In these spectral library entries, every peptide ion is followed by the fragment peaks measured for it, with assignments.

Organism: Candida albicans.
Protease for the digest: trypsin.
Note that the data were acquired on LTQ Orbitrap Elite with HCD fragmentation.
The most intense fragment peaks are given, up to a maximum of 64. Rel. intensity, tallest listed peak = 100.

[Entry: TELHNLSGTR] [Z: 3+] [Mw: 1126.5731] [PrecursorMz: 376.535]
mass,I,ion
101.072,8,
102.056,10,imm E
104.054,5,
110.072,100,imm H
112.088,5,imm R-NH3
120.082,15,
129.103,52,
130.087,14,
136.076,44,
140.071,7,
143.082,12,
147.114,24,
157.098,7,
158.093,8,y_1-NH3
166.062,16,
175.120,35,y_1
178.135,5,
183.113,4,
185.093,6,
185.166,20,
191.086,7,
199.181,12,
200.141,8,
203.104,16,a_2
215.140,5,
223.157,10,
225.100,6,
226.121,4,
226.156,5,
231.099,5,b_2
234.125,7,
237.137,8,
249.161,18,
251.152,22,
252.110,7,
258.146,5,LSG internal
262.141,8,y_7+++
264.146,5,
270.650,21,
320.682,7,
327.193,4,
333.189,11,y_3
384.197,4,y_7-NH3++
392.709,17,y_7++
399.683,7,
400.232,5,
403.236,9,
408.690,15,
420.222,23,y_4
430.235,6,
458.257,6,
461.239,6,
474.273,4,
503.296,14,
519.292,5,
527.286,15,
532.276,9,
533.308,10,y_5
540.292,10,
592.276,4,
630.326,4,y_6-NH3
647.351,27,y_6
679.312,14,
710.352,4,
ID confidence: 0.99

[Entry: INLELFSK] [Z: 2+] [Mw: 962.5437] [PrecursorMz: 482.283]
mass,I,ion
101.072,14,
102.056,5,imm E
104.054,7,
110.072,19,
115.087,5,
120.082,64,imm F
129.103,30,y_1-H2O
130.066,5,
130.087,21,y_1-NH3
136.077,16,
141.103,14,
147.114,35,y_1
157.134,100,
159.092,18,
159.113,7,
175.120,20,
177.103,5,
183.114,13,
185.094,6,
185.130,33,
185.166,18,
197.129,9,
199.182,6,
200.140,13,a_2
201.124,7,
211.109,10,b_2-NH3
214.156,5,
215.140,8,
226.156,5,
228.136,26,b_2
233.166,6,
234.146,18,y_2
235.108,5,
243.135,15,
244.167,42,
272.177,8,
274.188,6,
279.135,9,
300.173,16,
315.146,20,
356.220,6,LEL internal
357.181,9,NLE internal
357.253,11,
381.215,17,y_3
424.750,11,
428.232,41,
454.738,6,
468.288,5,
485.311,8,
494.301,13,y_4
512.254,11,
513.318,7,
516.318,8,
541.317,5,
618.292,20,
623.346,8,y_5
631.348,5,
671.391,18,
736.426,10,y_6
751.438,12,
778.413,14,
784.475,17,
833.449,5,y_7-NH3
850.474,13,y_7
ID confidence: 0.99